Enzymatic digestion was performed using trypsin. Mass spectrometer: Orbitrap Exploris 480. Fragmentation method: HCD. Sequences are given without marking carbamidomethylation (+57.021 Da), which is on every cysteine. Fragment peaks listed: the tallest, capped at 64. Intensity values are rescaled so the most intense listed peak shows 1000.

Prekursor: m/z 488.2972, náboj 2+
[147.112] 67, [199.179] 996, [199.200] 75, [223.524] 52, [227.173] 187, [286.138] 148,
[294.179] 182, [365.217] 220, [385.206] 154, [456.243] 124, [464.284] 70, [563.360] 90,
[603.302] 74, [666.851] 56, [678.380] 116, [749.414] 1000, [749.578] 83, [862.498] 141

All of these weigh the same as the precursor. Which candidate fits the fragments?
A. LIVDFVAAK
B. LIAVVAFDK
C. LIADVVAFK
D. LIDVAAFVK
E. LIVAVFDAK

The answer is C.

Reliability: 99%
Annotation: y1 (147.11), y2 (294.18), y3 (365.22), y4 (464.28), y6 (678.38), y7 (749.41), y8 (862.50), b2 (227.17), a2 (199.18), int. ADV (286.14), int. ADVV (385.21)